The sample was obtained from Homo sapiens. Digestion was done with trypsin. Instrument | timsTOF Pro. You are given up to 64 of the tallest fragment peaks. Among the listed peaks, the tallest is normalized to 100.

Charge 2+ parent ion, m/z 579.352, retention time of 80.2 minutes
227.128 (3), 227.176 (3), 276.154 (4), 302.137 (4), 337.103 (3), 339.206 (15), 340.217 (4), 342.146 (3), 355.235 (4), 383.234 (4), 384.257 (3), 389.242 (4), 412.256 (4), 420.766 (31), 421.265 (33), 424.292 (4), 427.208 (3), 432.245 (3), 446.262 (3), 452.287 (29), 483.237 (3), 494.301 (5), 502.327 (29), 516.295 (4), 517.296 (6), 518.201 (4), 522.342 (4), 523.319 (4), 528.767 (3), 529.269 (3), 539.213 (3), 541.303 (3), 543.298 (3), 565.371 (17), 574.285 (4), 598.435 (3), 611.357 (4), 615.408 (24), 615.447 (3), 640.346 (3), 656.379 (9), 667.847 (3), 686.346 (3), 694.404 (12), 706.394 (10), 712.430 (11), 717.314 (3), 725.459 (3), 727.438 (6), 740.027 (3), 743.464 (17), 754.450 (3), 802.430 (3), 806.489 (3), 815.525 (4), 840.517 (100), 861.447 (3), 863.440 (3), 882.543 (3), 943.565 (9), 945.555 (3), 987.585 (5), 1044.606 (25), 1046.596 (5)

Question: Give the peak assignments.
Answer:
* 276.154 = y2 +EK
* 389.242 = y3 +L
* 502.327 = y4 +L
* 615.408 = y5 +I
* 743.464 = y6 +Q
* 840.517 = y7 +P
* 420.766 = y7(2+)
* 987.585 = y8 +F
* 494.301 = y8(2+)
* 1044.606 = y9 +G
* 543.298 = b5
* 656.379 = b6 +I
* 882.543 = b8 +LL
* 725.459 = y6-H2O
* 412.256 = y7-NH3(2+)
* 227.176 = int(IL)
* 339.206 = int(PQI)
* 355.235 = int(QIL)
* 452.287 = int(PQIL)
* 565.371 = int(PQILL)

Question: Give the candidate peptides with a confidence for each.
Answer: LGFPQILLEK
Match probability: 99%

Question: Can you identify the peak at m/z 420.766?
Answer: The ion y7(2+) gives the peak at m/z 420.766; it corresponds to the last 7 residues (PQILLEK), charge 2+.

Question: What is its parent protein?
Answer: Rho GTPase-activating protein 39 (ARHGAP39, Q9C0H5), residues 625 to 634.